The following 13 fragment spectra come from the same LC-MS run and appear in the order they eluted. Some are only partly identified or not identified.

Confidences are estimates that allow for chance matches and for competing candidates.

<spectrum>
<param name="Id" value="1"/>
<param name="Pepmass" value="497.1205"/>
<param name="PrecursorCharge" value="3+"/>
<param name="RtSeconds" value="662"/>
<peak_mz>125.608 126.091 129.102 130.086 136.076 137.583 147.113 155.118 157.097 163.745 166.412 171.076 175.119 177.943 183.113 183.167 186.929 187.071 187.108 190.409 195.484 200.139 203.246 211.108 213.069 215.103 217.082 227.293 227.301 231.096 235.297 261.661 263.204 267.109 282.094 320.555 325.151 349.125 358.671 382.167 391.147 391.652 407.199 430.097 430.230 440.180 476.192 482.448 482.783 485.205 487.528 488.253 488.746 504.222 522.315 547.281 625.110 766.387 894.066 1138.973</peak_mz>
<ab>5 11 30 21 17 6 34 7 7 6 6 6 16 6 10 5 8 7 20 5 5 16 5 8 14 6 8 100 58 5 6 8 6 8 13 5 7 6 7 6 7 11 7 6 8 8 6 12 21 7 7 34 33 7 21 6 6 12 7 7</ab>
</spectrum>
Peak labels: no ion series assigned
Interpretation: unknown
Precursor neutral mass: 1488.340 Da

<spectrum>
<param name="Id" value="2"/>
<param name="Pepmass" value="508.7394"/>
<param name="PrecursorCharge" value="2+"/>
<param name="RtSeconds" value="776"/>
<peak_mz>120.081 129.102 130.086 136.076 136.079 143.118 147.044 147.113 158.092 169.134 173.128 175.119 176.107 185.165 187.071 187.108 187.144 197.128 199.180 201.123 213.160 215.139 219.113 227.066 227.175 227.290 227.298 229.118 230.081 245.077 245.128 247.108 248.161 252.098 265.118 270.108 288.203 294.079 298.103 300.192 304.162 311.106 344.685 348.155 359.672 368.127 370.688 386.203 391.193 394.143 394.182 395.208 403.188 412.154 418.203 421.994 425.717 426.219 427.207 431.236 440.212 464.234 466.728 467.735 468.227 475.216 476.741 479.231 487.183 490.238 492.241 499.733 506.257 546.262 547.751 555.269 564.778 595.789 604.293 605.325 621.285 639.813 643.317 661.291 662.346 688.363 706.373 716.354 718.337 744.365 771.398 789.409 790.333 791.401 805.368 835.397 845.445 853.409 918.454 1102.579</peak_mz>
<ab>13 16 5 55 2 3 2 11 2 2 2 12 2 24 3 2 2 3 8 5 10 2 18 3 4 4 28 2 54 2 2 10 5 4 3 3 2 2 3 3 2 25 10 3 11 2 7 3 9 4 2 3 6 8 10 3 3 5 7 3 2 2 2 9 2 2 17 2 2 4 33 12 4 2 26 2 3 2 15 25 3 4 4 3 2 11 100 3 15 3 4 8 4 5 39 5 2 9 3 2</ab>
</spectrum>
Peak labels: 136.076 immonium Y | 158.092 y1-NH3 | 175.119 y1 | 247.108 b2-CH4SO | 304.162 y2 | 311.106 b2 | 344.685 y6-H2O 2+ | 348.155 b3-CH4SO | 391.193 y3 | 394.143 b3-H2O | 395.208 y7-CH4SO 2+ | 412.154 b3 | 418.203 y7-H2O 2+ | 427.207 y7 2+ | 475.216 y4-NH3 | 476.741 p-CH4SO 2+ | 492.241 y4 | 499.733 p-H2O 2+ | 605.325 y5 | 688.363 y6-H2O | 706.373 y6 | 789.409 y7-CH4SO | 835.397 y7-H2O | 853.409 y7
Interpretation: YM(ox)TITSER
Probability: 0.99
Share of listed intensity explained: 44%
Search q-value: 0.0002
Protein match: EGF-containing fibulin-like extracellular matrix protein 2 (EFEMP2, O95967)
Position in protein: 347-354
Precursor neutral mass: 1015.464 Da

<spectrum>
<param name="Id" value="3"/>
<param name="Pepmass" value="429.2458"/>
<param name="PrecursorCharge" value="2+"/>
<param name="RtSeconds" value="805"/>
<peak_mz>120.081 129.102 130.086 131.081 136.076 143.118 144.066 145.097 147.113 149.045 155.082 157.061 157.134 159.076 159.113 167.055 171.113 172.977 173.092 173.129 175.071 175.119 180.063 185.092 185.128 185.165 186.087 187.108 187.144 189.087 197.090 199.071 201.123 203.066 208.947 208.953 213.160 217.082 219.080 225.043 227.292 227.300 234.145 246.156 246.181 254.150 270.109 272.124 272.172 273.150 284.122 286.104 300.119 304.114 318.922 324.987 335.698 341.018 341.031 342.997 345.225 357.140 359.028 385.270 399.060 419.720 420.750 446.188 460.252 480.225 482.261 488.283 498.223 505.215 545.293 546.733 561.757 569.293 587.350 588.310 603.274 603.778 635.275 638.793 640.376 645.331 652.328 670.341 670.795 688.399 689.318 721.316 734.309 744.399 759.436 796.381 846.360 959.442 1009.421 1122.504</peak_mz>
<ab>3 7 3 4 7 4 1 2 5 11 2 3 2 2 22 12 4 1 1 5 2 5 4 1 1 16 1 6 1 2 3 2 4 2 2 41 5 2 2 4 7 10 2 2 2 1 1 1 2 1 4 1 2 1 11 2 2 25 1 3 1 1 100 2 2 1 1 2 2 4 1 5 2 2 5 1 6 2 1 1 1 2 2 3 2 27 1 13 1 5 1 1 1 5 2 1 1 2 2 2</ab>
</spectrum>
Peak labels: 175.119 y1 | 185.165 a2 | 213.160 b2 | 246.156 y2 | 345.225 y3 | 460.252 y4 | 588.310 y5 | 645.331 y6 | 744.399 y7
Interpretation: LVGQDVAR
Probability: 0.90
Share of listed intensity explained: 13%
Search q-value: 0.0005
Protein match: Lipoprotein lipase (LPL, P06858)
Position in protein: 130-137
Precursor neutral mass: 856.477 Da

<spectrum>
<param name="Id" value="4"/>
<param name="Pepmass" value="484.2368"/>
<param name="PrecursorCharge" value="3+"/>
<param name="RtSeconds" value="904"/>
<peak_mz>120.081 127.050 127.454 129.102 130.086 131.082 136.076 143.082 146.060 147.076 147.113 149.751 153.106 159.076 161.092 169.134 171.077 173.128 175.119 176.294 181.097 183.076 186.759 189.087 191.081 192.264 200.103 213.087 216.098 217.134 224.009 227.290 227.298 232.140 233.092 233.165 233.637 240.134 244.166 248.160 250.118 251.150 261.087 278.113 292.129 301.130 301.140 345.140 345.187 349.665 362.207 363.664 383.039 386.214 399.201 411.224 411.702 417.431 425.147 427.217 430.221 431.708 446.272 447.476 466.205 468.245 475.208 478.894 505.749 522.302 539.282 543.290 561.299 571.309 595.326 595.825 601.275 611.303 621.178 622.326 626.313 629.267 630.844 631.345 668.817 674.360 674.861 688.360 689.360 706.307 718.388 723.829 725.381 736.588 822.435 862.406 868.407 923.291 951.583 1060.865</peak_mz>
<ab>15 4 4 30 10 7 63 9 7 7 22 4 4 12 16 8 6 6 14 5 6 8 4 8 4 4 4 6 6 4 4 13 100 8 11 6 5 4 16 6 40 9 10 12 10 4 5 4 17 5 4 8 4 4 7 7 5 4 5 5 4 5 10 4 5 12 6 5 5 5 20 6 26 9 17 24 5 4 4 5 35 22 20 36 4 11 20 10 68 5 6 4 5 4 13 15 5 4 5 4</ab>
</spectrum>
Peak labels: 129.102 y1-H2O | 130.086 y1-NH3 | 136.076 immonium Y | 147.113 y1 | 183.076 b2-NH3 | 200.103 b2 | 216.098 SAG internal | 248.160 y2 | 292.129 AGY internal | 363.664 b6 2+ | 411.224 y3 | 466.205 b4 | 468.245 y4 | 539.282 y5 | 601.275 a5 | 626.313 y6 | 629.267 b5 | 725.381 y7 | 822.435 y8
Interpretation: AQEHYPVSAGYTK
Probability: 0.99
Share of listed intensity explained: 26%
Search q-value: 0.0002
Protein match: Lipoprotein lipase (LPL, P06858)
Position in protein: 117-129
Precursor neutral mass: 1449.689 Da

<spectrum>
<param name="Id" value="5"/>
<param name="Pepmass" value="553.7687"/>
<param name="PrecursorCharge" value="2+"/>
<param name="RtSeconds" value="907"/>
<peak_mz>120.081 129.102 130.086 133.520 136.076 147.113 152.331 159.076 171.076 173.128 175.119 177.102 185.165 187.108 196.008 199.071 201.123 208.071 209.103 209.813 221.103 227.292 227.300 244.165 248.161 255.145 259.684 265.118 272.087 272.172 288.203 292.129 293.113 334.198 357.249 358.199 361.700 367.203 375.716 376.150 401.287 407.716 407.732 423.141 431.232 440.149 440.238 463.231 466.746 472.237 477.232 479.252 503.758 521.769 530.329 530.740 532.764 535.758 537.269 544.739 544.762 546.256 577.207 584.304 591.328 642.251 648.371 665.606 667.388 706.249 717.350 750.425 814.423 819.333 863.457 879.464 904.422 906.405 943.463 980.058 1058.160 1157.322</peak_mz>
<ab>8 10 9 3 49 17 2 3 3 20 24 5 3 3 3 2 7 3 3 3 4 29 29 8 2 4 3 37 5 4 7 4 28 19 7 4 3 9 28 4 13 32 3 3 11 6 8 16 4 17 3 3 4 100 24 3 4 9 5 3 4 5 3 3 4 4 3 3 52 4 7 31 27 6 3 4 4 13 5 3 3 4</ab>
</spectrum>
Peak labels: 136.076 immonium Y | 175.119 y1 | 265.118 a2 | 288.203 y2 | 293.113 b2 | 334.198 y5 2+ | 375.716 y6-CH4SO 2+ | 376.150 b3-CH4SO | 401.287 y3 | 407.716 y6 2+ | 440.149 b3 | 440.238 y7-CH4SO 2+ | 463.231 y7-H2O 2+ | 472.237 y7 2+ | 521.769 p-CH4SO 2+ | 530.329 y4 | 544.762 p-H2O 2+ | 577.207 b4 | 642.251 b5-CH4SO | 667.388 y5 | 706.249 b5 | 750.425 y6-CH4SO | 814.423 y6 | 819.333 b6 | 879.464 y7-CH4SO | 943.463 y7
Interpretation: YEM(ox)HELLR
Probability: 0.99
Share of listed intensity explained: 63%
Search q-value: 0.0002
Protein match: Protein Z-dependent protease inhibitor (SERPINA10, Q9UK55)
Position in protein: 346-353
Precursor neutral mass: 1105.523 Da

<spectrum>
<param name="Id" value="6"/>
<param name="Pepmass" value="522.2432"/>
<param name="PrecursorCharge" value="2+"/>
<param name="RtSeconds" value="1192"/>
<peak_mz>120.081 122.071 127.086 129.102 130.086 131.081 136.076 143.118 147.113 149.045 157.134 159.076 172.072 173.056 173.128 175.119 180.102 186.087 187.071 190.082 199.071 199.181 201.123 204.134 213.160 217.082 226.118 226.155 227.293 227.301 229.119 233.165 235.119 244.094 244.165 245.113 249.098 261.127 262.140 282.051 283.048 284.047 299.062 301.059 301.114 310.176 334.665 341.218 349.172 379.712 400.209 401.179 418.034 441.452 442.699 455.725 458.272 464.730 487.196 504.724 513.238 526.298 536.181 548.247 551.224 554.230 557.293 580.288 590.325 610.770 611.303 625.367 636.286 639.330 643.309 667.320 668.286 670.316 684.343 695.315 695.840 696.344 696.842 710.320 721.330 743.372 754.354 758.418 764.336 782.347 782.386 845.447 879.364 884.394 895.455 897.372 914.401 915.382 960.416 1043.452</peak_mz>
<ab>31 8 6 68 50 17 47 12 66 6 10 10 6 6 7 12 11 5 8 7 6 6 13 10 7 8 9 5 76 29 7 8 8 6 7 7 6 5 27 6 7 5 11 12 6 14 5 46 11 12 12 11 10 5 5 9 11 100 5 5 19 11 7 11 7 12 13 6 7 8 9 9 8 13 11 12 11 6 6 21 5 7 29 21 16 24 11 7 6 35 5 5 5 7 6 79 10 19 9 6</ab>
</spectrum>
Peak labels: 120.081 immonium F | 129.102 y1-H2O | 130.086 y1-NH3 | 147.113 y1 | 217.082 a2 | 245.113 y2-NH3 | 262.140 y2 | 349.172 y3 | 400.209 y6 2+ | 401.179 b3 | 455.725 y7-H2O 2+ | 464.730 y7 2+ | 513.238 p-H2O 2+ | 548.247 b4 | 580.288 ERFF internal | 643.309 y5 | 667.320 a5 | 695.315 b5 | 754.354 a6 | 764.336 b6-H2O | 782.347 b6 | 782.386 y6-NH3 | 879.364 b7-H2O | 897.372 b7
Interpretation: DERFFSDK
Probability: 0.99
Share of listed intensity explained: 42%
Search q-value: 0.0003
Protein match: Kappa-casein (CSN3, P02668)
Position in protein: 35-42
Precursor neutral mass: 1042.472 Da

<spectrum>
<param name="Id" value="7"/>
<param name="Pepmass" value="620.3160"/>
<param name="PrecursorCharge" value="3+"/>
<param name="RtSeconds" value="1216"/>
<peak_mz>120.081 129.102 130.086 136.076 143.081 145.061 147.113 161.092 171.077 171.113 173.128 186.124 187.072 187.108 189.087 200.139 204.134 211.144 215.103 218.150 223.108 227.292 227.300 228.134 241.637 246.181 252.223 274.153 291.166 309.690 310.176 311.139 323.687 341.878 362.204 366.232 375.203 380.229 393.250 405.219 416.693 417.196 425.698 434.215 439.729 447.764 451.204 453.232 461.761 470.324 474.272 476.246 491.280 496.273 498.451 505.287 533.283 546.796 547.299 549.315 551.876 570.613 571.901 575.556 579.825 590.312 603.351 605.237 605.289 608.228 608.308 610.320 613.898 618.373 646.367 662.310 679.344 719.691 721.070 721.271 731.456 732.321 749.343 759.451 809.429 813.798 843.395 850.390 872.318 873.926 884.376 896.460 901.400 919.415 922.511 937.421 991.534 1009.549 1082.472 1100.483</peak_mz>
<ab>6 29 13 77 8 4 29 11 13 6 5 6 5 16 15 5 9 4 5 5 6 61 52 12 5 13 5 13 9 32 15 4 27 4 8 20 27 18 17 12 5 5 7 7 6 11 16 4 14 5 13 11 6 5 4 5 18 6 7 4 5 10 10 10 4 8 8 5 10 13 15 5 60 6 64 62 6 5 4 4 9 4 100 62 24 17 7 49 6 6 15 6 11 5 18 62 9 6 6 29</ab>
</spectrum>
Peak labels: 129.102 y1-H2O | 130.086 y1-NH3 | 136.076 immonium Y | 145.061 SG internal | 147.113 y1 | 161.092 ST-CO internal | 171.077 ST-H2O internal | 186.124 y2-H2O | 187.072 GE internal | 187.108 y2-NH3 | 189.087 ST internal | 200.139 QV-CO internal | 204.134 y2 | 211.144 b2 | 228.134 QV internal | 274.153 b5 2+ | 291.166 y3 | 323.687 b6 2+ | 362.204 y4 | 380.229 b7 2+ | 416.693 y9-H2O 2+ | 425.698 y9 2+ | 434.215 PAHQ internal | 461.761 b8 2+ | 476.246 y5 | 496.273 b9-H2O 2+ | 533.283 PAHQV internal | 546.796 b10-H2O 2+ | 547.299 b5 | 590.312 b11-H2O 2+ | 605.289 y6 | 618.373 a6 | 646.367 b6 | 662.310 y7 | 731.456 a7 | 732.321 y8-NH3 | 749.343 y8 | 759.451 b7 | 850.390 y9 | 919.415 y10-H2O | 922.511 b8 | 937.421 y10 | 991.534 b9-H2O | 1009.549 b9 | 1082.472 y11-H2O | 1100.483 y11
Interpretation: IPAHQVLYSTSGENASGK
Probability: 0.99
Share of listed intensity explained: 59%
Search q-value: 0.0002
Protein match: Myoferlin (MYOF, Q9NZM1)
Position in protein: 791-808
Precursor neutral mass: 1857.926 Da

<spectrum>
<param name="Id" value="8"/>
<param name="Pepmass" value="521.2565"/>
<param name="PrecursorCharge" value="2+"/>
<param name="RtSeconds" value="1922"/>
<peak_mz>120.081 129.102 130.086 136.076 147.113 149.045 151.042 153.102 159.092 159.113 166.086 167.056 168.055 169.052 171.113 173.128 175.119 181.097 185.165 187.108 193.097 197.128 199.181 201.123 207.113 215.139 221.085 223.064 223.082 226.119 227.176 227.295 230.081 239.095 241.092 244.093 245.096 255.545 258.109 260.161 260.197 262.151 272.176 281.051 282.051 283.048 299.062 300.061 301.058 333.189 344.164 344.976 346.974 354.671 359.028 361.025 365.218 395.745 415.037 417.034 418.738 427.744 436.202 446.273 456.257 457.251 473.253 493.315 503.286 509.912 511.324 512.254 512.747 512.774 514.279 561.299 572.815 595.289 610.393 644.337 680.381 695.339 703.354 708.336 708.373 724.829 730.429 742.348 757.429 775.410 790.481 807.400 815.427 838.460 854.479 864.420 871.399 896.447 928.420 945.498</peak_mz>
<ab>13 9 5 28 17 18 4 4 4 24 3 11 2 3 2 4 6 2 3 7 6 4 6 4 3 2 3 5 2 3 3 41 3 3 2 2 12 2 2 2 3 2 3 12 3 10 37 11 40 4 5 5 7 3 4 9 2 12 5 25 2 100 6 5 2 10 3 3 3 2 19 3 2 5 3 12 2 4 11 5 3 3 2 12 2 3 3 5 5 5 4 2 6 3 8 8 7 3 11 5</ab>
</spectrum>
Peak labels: 136.076 immonium Y | 153.102 b2-H2O | 171.113 b2 | 175.119 y1 | 262.151 y2 | 333.189 y3 | 354.671 y6 2+ | 436.202 y7 2+ | 446.273 y4 | 512.254 p-H2O 2+ | 512.747 p-NH3 2+ | 561.299 y5 | 644.337 y6-CH4SO | 708.336 y6 | 807.400 y7-CH4SO | 864.420 y8-CH4SO | 871.399 y7 | 928.420 y8
Interpretation: LGYM(ox)DLASR
Probability: 0.90
Share of listed intensity explained: 16%
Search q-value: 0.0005
Protein match: Leucyl-cystinyl aminopeptidase (LNPEP, Q9UIQ6)
Position in protein: 782-790
Precursor neutral mass: 1040.498 Da

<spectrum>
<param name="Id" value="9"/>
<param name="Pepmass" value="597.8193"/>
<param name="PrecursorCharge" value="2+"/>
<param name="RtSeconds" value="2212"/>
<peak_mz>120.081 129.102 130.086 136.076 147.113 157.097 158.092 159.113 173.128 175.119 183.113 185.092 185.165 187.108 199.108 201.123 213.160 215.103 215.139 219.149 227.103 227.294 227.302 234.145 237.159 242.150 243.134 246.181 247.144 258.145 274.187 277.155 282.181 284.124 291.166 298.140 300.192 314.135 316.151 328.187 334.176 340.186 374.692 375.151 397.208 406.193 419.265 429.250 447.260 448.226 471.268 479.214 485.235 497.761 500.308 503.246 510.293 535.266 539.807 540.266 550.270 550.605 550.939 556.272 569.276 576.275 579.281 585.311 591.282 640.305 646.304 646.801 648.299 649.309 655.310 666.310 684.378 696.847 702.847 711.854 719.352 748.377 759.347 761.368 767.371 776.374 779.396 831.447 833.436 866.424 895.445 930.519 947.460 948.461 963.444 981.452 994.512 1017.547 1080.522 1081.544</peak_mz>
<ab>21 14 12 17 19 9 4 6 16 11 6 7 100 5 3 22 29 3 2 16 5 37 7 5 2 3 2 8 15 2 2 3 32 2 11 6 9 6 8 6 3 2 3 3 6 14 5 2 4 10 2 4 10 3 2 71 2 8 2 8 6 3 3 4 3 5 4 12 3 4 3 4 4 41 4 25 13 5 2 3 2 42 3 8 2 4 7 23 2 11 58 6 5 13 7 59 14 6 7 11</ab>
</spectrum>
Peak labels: 120.081 immonium F | 158.092 y1-NH3 | 173.128 a2 | 175.119 y1 | 183.113 b2-H2O | 201.123 b2 | 274.187 y2 | 282.181 b3-H2O | 300.192 b3 | 334.176 SVF internal | 374.692 y6 2+ | 419.265 a4 | 429.250 b4-H2O | 447.260 b4 | 448.226 y7 2+ | 471.268 y4-CH4SO | 497.761 y8 2+ | 535.266 y4 | 585.311 y5-CH4SO | 649.309 y5 | 684.378 y6-CH4SO | 748.377 y6 | 831.447 y7-CH4SO | 895.445 y7 | 930.519 y8-CH4SO | 994.512 y8 | 1017.547 y9-CH4SO | 1081.544 y9
Interpretation: LSVFVNNM(ox)VR
Probability: 0.99
Share of listed intensity explained: 35%
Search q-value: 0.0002
Protein match: Cathepsin F (CTSF, Q9UBX1)
Position in protein: 208-217
Precursor neutral mass: 1193.624 Da

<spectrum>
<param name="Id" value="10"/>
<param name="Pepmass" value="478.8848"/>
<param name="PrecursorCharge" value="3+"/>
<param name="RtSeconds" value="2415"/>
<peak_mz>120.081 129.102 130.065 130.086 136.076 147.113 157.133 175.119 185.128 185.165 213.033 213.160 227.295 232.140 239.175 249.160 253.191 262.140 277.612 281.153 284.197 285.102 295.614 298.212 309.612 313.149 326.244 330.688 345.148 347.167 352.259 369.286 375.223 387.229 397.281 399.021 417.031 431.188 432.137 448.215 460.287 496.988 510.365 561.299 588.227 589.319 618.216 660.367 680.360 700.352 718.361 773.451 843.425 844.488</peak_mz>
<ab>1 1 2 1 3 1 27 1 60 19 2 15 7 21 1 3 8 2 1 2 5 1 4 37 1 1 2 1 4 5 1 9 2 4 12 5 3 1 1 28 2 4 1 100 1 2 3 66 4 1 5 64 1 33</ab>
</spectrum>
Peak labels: 129.102 y1-H2O | 130.086 y1-NH3 | 147.113 y1 | 262.140 y2 | 285.102 b2 | 309.612 b4 2+ | 375.223 y3 | 432.137 b3 | 589.319 y5 | 618.216 b4 | 700.352 y6-H2O | 718.361 y6
Interpretation: M(ox)HM(ox)WVEDVLDK
Probability: 0.90
Share of listed intensity explained: 4%
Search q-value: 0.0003
Protein match: Prenylcysteine oxidase 1 (PCYOX1, Q9UHG3)
Position in protein: 152-162
Precursor neutral mass: 1433.633 Da

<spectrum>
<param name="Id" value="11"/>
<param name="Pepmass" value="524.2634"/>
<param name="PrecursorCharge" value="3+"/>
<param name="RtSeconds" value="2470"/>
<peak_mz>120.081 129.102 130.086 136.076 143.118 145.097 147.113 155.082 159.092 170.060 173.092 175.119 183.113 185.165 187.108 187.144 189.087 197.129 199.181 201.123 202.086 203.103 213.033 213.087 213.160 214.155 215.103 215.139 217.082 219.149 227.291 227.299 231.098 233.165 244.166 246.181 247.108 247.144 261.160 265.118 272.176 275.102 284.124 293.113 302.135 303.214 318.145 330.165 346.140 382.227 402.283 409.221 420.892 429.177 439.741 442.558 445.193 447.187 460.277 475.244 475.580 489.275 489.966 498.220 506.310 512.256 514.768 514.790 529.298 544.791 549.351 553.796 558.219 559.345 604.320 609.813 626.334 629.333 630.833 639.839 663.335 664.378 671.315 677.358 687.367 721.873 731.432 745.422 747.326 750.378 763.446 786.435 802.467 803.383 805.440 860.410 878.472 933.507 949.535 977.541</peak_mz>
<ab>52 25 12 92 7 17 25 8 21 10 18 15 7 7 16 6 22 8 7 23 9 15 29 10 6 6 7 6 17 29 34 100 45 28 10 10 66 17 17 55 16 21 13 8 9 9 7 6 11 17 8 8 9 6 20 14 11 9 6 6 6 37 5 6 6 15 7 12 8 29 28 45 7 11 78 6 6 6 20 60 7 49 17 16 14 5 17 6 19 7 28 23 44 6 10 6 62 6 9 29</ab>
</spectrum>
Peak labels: 120.081 immonium F | 129.102 y1-H2O | 130.086 y1-NH3 | 136.076 immonium Y | 145.097 AT-CO internal | 147.113 y1 | 155.082 AT-H2O internal | 173.092 AT internal | 187.108 VD-CO internal | 203.103 TE-CO internal | 213.087 TE-H2O internal | 215.103 VD internal | 219.149 FV-CO internal | 231.098 TE internal | 247.144 FV internal | 265.118 a2 | 275.102 b2-H2O | 284.124 ATE-H2O internal | 293.113 b2 | 302.135 ATE internal | 303.214 y2 | 330.165 TEV internal | 346.140 b3-H2O | 382.227 y6 2+ | 402.283 y3 | 439.741 y7 2+ | 445.193 TEVD internal | 447.187 b4-H2O | 489.275 y8 2+ | 544.791 y9-H2O 2+ | 549.351 y4 | 553.796 y9 2+ | 604.320 y10 2+ | 630.833 y11-H2O 2+ | 639.839 y11 2+ | 664.378 y5 | 763.446 y6 | 878.472 y7 | 977.541 y8
Interpretation: EYATEVDVDFVRK
Probability: 0.99
Share of listed intensity explained: 55%
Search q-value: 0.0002
Precursor neutral mass: 1569.768 Da

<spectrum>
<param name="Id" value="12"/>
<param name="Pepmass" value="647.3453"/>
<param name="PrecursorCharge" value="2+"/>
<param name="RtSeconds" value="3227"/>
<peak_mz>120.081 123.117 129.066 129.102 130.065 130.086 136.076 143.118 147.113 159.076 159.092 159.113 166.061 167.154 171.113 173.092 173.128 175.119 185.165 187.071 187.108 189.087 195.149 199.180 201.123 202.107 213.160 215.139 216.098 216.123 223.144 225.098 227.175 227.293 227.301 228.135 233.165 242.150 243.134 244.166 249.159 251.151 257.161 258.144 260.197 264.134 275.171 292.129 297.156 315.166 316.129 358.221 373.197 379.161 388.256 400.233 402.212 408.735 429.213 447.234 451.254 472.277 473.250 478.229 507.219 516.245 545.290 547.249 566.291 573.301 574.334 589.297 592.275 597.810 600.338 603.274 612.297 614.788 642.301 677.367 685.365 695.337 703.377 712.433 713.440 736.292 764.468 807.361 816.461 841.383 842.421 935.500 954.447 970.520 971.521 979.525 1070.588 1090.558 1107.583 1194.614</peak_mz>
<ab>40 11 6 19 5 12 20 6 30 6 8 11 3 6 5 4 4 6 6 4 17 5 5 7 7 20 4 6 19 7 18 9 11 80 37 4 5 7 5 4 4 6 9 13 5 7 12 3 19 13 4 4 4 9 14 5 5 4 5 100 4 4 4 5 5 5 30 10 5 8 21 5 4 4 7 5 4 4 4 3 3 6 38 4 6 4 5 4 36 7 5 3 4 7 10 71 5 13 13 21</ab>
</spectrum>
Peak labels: 129.102 y1-H2O | 130.086 y1-NH3 | 136.076 immonium Y | 147.113 y1 | 159.092 immonium W | 159.113 a2 | 187.108 b2 | 257.161 y2-H2O | 258.144 y2-NH3 | 275.171 y2 | 297.156 b3-H2O | 315.166 b3 | 379.161 SQY internal | 388.256 y3 | 408.735 y6 2+ | 429.213 IEW internal | 478.229 b4 | 545.290 y8-H2O 2+ | 573.301 b5-H2O | 574.334 y4 | 589.297 y9-NH3 2+ | 592.275 YIEW internal | 597.810 y9 2+ | 685.365 y5-H2O | 703.377 y5 | 816.461 y6 | 979.525 y7 | 1090.558 y8-NH3 | 1107.583 y8 | 1194.614 y9
Interpretation: VSQYIEWLQK
Probability: 0.99
Share of listed intensity explained: 43%
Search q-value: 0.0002
Protein match: Coagulation factor VII (F7, P08709)
Position in protein: 440-449
Precursor neutral mass: 1292.676 Da

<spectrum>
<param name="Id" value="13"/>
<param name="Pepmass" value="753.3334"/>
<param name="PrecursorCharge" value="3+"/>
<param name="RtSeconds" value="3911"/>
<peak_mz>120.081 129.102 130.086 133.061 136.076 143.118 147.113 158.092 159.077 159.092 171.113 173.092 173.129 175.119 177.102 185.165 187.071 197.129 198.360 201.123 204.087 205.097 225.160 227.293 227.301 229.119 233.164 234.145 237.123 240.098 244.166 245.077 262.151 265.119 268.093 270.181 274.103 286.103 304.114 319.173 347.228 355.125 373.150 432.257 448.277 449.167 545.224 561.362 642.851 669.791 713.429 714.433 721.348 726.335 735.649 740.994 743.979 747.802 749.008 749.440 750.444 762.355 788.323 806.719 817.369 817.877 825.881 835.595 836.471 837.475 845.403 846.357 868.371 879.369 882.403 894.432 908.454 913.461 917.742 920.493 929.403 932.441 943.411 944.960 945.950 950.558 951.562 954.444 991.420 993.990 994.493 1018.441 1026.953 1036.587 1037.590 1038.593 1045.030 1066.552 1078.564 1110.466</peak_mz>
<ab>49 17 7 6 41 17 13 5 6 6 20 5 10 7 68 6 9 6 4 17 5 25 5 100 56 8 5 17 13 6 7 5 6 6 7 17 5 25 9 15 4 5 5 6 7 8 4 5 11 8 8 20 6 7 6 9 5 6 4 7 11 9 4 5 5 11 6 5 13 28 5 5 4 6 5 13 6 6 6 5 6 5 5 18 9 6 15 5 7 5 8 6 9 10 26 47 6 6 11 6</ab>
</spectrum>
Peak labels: no ion series assigned
Interpretation: unidentified
Precursor neutral mass: 2256.978 Da

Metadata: Biological source: Homo sapiens. Carotid endarterectomy specimens from symptomatic and asymptomatic patients were dissected into the maximally diseased plaque zone and adjacent marginal zones. Extracellular vesicles were isolated from each region and profiled by label-free proteomics alongside a subset of intact tissues. The aim is to see how the plaque vesicle proteome differs by symptom status and tissue region. Digested with trypsin. Mass spectrometer Orbitrap Exploris 480, fragmentation HCD.